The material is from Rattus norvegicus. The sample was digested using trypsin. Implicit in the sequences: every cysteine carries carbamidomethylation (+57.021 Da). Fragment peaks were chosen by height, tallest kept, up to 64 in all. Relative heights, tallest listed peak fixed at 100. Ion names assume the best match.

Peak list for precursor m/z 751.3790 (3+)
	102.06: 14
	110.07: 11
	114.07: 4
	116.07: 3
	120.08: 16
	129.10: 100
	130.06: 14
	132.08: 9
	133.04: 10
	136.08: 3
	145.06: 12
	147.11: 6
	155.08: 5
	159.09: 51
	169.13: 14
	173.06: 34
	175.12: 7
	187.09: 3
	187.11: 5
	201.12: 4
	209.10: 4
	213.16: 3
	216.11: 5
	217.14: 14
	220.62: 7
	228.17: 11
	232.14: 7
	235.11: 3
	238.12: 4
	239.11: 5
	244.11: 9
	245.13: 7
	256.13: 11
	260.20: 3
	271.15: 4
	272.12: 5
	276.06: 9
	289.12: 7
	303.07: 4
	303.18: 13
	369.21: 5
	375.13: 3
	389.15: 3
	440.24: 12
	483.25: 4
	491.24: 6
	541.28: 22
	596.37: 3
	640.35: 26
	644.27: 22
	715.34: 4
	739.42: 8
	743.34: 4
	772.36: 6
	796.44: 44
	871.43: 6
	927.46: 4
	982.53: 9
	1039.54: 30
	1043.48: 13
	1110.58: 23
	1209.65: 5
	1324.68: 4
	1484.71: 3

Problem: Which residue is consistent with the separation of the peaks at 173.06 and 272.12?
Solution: A gap of 99.06 fits valine (V), residue mass 99.07.

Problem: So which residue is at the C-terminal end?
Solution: Arginine, i.e. R.

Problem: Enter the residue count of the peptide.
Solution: It has 21 residues.

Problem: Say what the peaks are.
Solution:
immonium E 102.06
immonium H 110.07
immonium C(cam) 133.04
a1 145.06
int(PG) 155.08
immonium W 159.09
b1 173.06
y1 175.12
int(VT) 201.12
int(HA) 209.10
int(GW-28) 216.11
y4^2 220.62
int(VK) 228.17
y2 232.14
int(PGT-18) 238.12
int(TH) 239.11
int(GW) 244.11
int(PGT) 256.13
y5^2 271.15
b2 272.12
int(CD) 276.06
y3 303.18
int(PGTL) 369.21
int(CDV) 375.13
int(LCD) 389.15
y4 440.24
y9-17^2 483.25
y5 541.28
y6 640.35
int(PGTLCD) 644.27
y7 739.42
y8 796.44
y10 1039.54
b9 1043.48
y11 1110.58
y12 1209.65
y13 1324.68
y14 1484.71

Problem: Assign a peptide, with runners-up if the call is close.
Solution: {"[Carbamyl]-EVKPGTLCDVAGWGVVTHAGR": "very likely"}